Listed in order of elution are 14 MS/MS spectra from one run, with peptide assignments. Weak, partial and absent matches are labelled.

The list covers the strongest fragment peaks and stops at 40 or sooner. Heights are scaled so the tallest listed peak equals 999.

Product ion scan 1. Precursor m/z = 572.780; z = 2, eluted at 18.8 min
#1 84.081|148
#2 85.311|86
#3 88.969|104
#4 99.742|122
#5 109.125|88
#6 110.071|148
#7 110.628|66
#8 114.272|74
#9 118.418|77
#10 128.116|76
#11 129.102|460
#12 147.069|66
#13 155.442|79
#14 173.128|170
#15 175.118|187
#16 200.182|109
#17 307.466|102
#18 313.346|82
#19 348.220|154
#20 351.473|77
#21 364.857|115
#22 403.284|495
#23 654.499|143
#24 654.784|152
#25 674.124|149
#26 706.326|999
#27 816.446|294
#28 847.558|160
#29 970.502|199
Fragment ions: no assignments
Leading candidate: no confident match

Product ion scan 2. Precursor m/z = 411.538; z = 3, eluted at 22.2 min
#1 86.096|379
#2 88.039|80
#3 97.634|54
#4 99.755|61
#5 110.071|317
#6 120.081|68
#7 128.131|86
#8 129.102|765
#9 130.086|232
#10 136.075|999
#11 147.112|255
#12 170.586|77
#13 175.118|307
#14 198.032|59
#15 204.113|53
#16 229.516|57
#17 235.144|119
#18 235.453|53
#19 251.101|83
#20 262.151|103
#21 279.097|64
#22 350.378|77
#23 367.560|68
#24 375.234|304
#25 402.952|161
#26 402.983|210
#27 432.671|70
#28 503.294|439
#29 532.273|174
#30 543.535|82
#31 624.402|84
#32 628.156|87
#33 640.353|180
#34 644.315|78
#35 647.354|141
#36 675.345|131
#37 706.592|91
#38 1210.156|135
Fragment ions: 175.118: y1 +R, 262.151: y2 +S, 375.234: y3 +L, 503.294: y4 +Q, 640.353: y5 +H, 235.144: a2, 251.101: internal YD-CO, 279.097: internal YD, 86.096: imm(L/I), 88.039: imm(D), 110.071: imm(H), 136.075: imm(Y)
Leading candidate: VYDTNHQLSR
Estimated confidence: highly likely, 90%
Also possible: nothing close
Intensity explained: 50%
Protein match: J domain-containing protein (A0A5K4FCI7)
Location: 2156-2165
Species: Schistosoma mansoni
Residues whose order the peaks leave open: V1-N5

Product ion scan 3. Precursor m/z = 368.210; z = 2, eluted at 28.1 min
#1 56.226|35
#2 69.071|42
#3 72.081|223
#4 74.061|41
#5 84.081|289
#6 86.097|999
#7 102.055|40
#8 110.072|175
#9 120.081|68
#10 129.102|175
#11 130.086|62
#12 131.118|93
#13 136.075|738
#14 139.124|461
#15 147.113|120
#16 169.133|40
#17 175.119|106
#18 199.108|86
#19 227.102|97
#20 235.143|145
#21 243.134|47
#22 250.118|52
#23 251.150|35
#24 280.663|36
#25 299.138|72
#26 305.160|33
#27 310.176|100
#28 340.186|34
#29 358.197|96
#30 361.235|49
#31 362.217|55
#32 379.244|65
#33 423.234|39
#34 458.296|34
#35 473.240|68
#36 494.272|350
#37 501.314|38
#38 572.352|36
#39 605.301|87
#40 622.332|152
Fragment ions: 175.119: y1 +R, 423.234: y3 +FT, 494.272: y4 +A, 622.332: y6 +GA, 605.301: y6-NH3, 74.061: imm(T), 86.097: imm(L/I), 120.081: imm(F)
Leading candidate: IGAAFTR
Estimated confidence: about even, 60%
Also possible: nothing close

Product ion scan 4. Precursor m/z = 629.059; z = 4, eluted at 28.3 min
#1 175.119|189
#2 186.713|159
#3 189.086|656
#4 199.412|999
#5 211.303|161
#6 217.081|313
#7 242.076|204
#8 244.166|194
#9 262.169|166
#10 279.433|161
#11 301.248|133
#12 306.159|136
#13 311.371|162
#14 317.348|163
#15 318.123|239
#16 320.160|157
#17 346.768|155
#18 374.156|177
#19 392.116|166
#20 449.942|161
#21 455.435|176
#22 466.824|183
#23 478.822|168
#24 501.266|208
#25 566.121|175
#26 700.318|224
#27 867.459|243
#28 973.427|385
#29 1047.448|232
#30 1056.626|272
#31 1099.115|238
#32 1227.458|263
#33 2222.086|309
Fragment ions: no assignments
Leading candidate: no peptide assigned

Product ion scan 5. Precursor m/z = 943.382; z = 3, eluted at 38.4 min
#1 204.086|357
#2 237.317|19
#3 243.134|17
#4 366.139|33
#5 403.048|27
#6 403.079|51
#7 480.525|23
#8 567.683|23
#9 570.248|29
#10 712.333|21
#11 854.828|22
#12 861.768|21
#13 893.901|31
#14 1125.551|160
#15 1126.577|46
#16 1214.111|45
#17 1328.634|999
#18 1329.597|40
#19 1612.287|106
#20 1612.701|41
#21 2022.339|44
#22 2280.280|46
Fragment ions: no assignments
Leading candidate: no peptide assigned

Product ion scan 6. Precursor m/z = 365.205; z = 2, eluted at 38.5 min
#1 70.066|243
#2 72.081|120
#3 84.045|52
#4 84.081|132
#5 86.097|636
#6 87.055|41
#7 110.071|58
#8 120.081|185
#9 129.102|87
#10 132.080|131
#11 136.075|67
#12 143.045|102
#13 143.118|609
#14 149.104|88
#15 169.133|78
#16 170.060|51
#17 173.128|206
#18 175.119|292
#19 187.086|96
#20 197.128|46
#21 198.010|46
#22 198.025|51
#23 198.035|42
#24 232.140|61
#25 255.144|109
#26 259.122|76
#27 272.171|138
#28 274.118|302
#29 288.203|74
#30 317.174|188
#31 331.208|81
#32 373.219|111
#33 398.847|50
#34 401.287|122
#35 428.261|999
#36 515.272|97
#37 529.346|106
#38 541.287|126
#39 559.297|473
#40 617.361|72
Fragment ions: no assignments
Leading candidate: unassigned

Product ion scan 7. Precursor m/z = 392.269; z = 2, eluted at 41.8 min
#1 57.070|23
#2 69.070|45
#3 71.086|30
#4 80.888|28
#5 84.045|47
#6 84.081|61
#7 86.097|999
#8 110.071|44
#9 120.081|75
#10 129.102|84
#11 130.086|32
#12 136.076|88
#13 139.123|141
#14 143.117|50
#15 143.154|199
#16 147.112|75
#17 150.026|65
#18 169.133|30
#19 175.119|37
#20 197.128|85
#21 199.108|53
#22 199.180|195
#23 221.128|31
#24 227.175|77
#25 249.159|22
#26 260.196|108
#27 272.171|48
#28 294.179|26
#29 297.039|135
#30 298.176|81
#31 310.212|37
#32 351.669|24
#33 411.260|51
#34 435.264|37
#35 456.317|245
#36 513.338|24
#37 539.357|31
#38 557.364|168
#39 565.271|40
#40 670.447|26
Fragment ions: 147.112: y1 +K, 260.196: y2 +L, 456.317: y4 +PV, 557.364: y5 +T, 670.447: y6 +L, 227.175: b2 +IL, 129.102: y1-H2O, 130.086: y1-NH3, 539.357: y5-H2O, 310.212: b3-H2O, 199.180: a2, 169.133: internal PV-CO, 197.128: internal PV, 199.108: internal TP, 298.176: internal TPV, 411.260: internal LTPV, 84.081: imm(K-NH3), 86.097: imm(L/I)
Leading candidate: ILTPVLK
Estimated confidence: highly likely, 90%
Also possible: nothing close
Intensity explained: 66%
Protein match: Glucose-6-phosphate 1-dehydrogenase (A0A5K4F9P4)
Location: 464-470
Species: Schistosoma mansoni
Residues whose order the peaks leave open: P4-V5

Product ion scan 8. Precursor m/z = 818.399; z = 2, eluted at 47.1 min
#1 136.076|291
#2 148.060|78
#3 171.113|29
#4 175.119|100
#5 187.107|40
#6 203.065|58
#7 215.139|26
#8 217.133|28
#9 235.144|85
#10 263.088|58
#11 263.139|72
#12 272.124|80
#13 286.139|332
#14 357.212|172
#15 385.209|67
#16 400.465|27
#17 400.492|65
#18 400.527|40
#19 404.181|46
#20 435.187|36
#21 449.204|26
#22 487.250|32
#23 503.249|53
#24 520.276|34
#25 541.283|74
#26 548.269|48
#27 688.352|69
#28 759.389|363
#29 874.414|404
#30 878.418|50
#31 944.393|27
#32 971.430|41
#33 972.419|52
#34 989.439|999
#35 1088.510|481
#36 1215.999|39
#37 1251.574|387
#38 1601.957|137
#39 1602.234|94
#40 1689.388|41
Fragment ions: no assignments
Leading candidate: unidentified
A peptide near this m/z would explain some peaks: LGDVYVNDAFGTAHR (2+), giving 171.113: b2, 175.119: y1, 286.139: b3, 385.209: b4, 541.283: y5, 548.269: b5, 688.352: y6, 759.389: y7, 874.414: y8

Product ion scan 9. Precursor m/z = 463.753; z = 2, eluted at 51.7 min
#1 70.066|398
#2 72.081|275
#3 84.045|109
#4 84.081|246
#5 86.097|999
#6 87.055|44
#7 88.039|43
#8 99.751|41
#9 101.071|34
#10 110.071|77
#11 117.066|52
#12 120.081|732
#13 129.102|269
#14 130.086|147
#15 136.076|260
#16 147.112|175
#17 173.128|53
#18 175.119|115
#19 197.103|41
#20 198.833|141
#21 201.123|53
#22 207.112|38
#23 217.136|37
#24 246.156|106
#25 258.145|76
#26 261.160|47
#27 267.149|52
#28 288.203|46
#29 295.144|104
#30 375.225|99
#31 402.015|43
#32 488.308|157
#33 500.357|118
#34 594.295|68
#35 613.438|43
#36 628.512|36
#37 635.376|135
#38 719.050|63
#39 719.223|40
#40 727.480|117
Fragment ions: 147.112: y1 +K, 375.225: y3 +VE, 488.308: y4 +L, 635.376: y5 +F, 129.102: y1-H2O, 130.086: y1-NH3, 258.145: y2-H2O, 117.066: a2, 261.160: internal FL, 267.149: internal FF-CO, 295.144: internal FF, 72.081: imm(V), 84.045: imm(E-H2O), 84.081: imm(K-NH3), 86.097: imm(L/I), 120.081: imm(F)
Leading candidate: GSFFLVEK
Estimated confidence: highly likely, 85%
Also possible: nothing close
Intensity explained: 64%
Residues whose order the peaks leave open: G1-F3, V6-E7

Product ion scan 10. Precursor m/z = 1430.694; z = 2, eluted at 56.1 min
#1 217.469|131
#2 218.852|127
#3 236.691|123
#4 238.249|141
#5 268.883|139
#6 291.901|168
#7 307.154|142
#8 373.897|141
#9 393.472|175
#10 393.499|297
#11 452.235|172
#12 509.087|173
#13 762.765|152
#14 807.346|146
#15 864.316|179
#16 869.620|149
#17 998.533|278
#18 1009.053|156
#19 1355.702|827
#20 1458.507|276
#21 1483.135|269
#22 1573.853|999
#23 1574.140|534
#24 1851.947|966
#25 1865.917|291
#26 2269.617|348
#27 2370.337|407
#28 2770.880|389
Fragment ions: no assignments
Leading candidate: no reliable match

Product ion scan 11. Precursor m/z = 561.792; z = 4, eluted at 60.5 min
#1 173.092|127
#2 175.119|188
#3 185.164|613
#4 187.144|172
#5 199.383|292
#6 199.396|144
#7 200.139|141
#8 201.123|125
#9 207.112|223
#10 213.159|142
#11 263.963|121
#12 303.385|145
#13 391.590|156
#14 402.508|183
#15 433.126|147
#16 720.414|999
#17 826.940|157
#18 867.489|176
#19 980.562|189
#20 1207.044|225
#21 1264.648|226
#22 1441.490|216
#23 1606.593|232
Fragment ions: no assignments
Leading candidate: unassigned

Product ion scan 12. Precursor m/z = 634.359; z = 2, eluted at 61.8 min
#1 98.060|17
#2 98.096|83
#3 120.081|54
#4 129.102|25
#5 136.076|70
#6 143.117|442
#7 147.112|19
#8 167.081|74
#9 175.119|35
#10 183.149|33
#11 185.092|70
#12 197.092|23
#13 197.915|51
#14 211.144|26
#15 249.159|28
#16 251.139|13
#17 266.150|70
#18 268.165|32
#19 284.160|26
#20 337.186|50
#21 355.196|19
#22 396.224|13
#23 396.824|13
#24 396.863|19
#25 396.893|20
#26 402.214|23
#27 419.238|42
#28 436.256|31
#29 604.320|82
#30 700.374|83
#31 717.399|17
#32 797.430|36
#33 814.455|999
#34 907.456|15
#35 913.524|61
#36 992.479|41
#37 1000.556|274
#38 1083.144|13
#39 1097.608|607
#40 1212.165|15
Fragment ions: no assignments
Leading candidate: unknown

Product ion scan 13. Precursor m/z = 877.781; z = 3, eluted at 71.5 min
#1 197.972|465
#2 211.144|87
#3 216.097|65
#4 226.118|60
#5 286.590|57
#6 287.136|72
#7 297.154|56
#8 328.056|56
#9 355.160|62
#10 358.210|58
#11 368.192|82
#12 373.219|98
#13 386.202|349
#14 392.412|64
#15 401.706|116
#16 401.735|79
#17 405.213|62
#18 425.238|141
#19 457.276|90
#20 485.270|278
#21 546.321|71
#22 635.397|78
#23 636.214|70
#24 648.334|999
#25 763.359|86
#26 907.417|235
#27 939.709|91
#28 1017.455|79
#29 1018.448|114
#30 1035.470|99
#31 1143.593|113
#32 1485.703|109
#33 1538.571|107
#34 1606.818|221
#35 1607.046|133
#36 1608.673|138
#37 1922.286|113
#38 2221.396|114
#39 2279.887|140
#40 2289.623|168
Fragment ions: no assignments
Leading candidate: not identified

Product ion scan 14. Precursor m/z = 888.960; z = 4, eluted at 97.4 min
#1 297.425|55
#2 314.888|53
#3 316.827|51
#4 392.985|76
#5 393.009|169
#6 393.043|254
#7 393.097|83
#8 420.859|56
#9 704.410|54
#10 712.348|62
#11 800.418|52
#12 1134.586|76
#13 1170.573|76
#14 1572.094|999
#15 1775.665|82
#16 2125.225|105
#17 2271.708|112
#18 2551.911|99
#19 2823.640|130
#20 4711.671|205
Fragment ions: no assignments
Leading candidate: not identified

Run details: The sample was sourced from Schistosoma mansoni. Reanalysis of shotgun proteomics data from dissected esophageal fragments of adult Schistosoma mansoni worms, aimed at characterising esophageal gland proteins (such as MEG proteins) as potential vaccine antigens. The original design compared esophageal fragments with the posterior male body as a reference proteome. Dissected worm fragments were sonicated, denatured with RapiGest, reduced, alkylated and trypsin-digested; 700 ng of peptides per run were separated over a 90 min gradient on a Q Exactive HF in positive mode with Top16 DDA. Sample details: material: esophageal fragment of adult worm; time: adult, 45 days after mouse infection. Digested with trypsin. Spectra from Q Exactive HF.